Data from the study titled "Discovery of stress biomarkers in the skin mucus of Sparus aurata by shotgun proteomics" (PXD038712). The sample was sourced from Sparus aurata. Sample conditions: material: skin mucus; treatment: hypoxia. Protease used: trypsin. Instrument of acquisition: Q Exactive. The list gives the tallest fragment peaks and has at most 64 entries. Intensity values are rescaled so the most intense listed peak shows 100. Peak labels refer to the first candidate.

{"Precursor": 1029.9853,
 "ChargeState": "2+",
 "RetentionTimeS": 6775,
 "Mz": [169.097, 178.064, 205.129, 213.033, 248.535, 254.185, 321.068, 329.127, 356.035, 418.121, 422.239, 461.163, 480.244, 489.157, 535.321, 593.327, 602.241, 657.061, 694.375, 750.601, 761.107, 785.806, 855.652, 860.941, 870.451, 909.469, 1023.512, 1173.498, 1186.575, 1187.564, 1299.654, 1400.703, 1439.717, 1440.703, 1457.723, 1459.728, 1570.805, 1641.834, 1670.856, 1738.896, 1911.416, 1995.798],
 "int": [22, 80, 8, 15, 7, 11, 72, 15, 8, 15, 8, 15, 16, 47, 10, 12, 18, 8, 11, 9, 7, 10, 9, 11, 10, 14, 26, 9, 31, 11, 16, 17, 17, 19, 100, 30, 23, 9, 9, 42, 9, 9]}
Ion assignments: {"y4": 480.244, "y5": 593.327, "y6": 694.375, "y8": 909.469, "y9": 1023.512, "y10": 1186.575, "y11": 1299.654, "y12": 1400.703, "y13": 1457.723, "y14": 1570.805, "y15": 1641.834, "y16": 1738.896, "b2": 321.068, "b3": 418.121, "b4": 489.157, "b5": 602.241, "y13-H2O": 1439.717, "y13-NH3": 1440.703, "y16-H2O++": 860.941, "a4": 461.163, "int PA": 169.097, "int C[Carbamidomethyl]PA": 329.127}
Sequence: C[Carbamidomethyl]C[Carbamidomethyl]PAIGTLYNTNTLDAFK
Reliability: 99%
Monoisotopic mass: 2057.9550 Da
Intensity explained: 67%
Bond coverage: 12 of 17
From protein: Ubiquitin-like modifier-activating enzyme ATG7 (ATG7, A0A671VWB8)
Position in protein: 87-104
Precursor neutral mass: 2057.956 Da